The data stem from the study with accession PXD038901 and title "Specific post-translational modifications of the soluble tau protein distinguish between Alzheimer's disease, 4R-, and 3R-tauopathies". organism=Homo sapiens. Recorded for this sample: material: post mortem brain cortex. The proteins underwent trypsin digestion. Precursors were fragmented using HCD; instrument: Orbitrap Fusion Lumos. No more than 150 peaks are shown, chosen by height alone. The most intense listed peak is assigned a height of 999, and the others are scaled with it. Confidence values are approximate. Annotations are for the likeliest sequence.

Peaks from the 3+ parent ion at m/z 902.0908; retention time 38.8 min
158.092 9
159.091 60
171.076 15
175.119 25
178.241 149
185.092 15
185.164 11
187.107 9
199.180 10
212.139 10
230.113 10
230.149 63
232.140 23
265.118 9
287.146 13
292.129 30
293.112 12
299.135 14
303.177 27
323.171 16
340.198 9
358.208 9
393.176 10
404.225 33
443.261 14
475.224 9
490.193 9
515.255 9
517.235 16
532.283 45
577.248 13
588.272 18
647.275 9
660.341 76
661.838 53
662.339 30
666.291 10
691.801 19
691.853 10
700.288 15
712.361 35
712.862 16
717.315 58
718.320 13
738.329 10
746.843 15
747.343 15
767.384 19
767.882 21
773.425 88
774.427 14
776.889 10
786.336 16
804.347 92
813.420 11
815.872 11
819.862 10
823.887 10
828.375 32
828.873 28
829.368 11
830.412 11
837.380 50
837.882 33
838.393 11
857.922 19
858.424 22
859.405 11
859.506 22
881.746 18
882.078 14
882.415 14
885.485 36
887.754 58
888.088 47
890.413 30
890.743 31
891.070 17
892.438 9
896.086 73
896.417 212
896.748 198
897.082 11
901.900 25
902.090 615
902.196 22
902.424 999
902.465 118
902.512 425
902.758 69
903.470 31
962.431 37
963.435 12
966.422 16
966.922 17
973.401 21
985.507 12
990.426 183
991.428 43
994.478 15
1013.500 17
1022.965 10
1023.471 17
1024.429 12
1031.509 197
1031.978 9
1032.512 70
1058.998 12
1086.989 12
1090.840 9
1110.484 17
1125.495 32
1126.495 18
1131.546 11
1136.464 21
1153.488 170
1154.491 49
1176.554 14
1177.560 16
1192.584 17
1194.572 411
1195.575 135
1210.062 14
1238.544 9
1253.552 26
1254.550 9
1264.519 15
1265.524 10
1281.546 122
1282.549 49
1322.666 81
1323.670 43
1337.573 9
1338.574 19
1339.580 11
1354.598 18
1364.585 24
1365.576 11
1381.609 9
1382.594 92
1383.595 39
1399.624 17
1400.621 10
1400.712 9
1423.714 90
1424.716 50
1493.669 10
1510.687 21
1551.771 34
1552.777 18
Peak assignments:
902.424  prec³⁺ iso1
902.090  prec³⁺
1194.572  y10
896.417  prec-NH3³⁺
896.748  prec-NH3³⁺ iso1
1031.509  y9
990.426  b8
1153.488  b9
1195.575  y10 iso1
1281.546  b10
1382.594  b11
804.347  b7
1423.714  y12
773.425  y7
1322.666  y11
660.341  y6
896.086  prec-H2O³⁺
1032.512  y9 iso1
902.758  prec³⁺ iso2
230.149  internal TK
159.091  imm W
717.315  b6
661.838  y11²⁺
1424.716  y12 iso1
837.380  b13²⁺
1154.491  b9 iso1
1282.549  b10 iso1
532.283  y5
991.428  b8 iso1
1323.670  y11 iso1
1383.595  b11 iso1
962.431  a8
712.361  y12²⁺
1551.771  y13
404.225  y4
837.882  b13²⁺ iso1
828.375  b13-H2O²⁺
1125.495  a9
292.129  internal YQ
662.339  y11²⁺ iso1
828.873  b13-H2O²⁺ iso1
303.177  y3
1253.552  a10
175.119  y1
1364.585  b11-H2O
232.140  y2
858.424  y14²⁺ iso1
973.401  b8-NH3
1510.687  b12
767.882  y13-NH3²⁺
1136.464  b9-NH3
691.801  b11²⁺
767.384  y13-H2O²⁺
857.922  y14²⁺
588.272  b5
1552.777  y13 iso1
1126.495  a9 iso1
1354.598  a11
1023.471  b16²⁺ iso1
1013.500  y9-H2O
966.922  b15²⁺ iso1
712.862  y12²⁺ iso1
1177.560  y10-H2O iso1
786.336  b7-H2O
966.422  b15²⁺
517.235  b4
746.843  b12-H2O²⁺
1264.519  b10-NH3
747.343  b12-H2O²⁺ iso1
994.478  y16²⁺
700.288  b6-NH3
774.427  y7 iso1
1176.554  y10-H2O
577.248  b9²⁺
287.146  b2
718.320  b6 iso1
1086.989  b17²⁺
1058.998  y17²⁺
963.435  a8 iso1
293.112  internal YE
897.082  prec-NH3³⁺ iso2
1365.576  b11-H2O iso1
829.368  b13-H2O²⁺ iso2
230.113  internal QT
212.139  internal TK-H2O
1022.965  b16²⁺
393.176  internal YQT
1265.524  b10-NH3 iso1
1493.669  b12-NH3
515.255  y5-NH3
340.198  internal QTK-H2O
158.092  y1-NH3
1254.550  a10 iso1
265.118  internal YE-CO
358.208  internal QTK
Peptide call: (+43.01)-SRTEAESWYQTKYEELQQTAGR 50% or something else 50%